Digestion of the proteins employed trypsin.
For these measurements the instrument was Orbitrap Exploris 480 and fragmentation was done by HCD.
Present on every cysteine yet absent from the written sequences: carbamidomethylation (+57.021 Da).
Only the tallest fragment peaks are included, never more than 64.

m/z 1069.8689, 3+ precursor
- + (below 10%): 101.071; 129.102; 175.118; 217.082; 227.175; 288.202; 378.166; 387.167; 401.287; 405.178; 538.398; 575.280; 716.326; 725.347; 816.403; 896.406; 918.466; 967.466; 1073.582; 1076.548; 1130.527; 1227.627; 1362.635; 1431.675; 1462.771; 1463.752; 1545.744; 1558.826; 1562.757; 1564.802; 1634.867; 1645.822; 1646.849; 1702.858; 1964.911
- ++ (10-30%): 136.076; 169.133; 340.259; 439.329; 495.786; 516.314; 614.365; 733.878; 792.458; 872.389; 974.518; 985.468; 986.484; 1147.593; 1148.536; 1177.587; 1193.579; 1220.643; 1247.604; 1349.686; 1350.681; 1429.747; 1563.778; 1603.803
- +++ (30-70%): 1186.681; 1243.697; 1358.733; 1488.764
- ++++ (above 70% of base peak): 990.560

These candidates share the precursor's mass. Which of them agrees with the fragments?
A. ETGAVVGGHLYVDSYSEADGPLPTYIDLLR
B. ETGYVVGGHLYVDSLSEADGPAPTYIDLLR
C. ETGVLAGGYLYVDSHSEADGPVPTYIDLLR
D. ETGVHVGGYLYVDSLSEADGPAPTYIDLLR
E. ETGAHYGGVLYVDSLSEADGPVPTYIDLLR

E, which is ETGAHYGGVLYVDSLSEADGPVPTYIDLLR. Match counts for b and y ions: 7 for A, 7 for B, 15 for C, 7 for D and 22 for E.

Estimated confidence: near certain
Ion assignments: imm(Y) 136.076 | y1 175.118 | int. SE 217.082 | int. LL 227.175 | y2 288.202 | b8-H2O++ 378.166 | b8++ 387.167 | y3 401.287 | y8++ 495.786 | y4 516.314 | b14-H2O++ 716.326 | b14++ 725.347 | y6 792.458 | b16-H2O++ 816.403 | b9 872.389 | b10-H2O 967.466 | b10 985.468 | y8 990.560 | b11-H2O 1130.527 | b11 1148.536 | y10 1186.681 | y11 1243.697 | b12 1247.604 | y12 1358.733 | b13 1362.635 | y13 1429.747 | b14-H2O 1431.675 | y14 1558.826 | b15 1562.757 | y15 1645.822 | b19 1964.911
Looks chimeric with: EFQVATLEFVGEDGVLTGVK/2 at m/z 1069.56, with b3 405.178 | b5 575.280 | y10 974.518 | y11 1073.582 | y12 1220.643 | y13 1349.686 | y14 1462.771 | y16 1634.867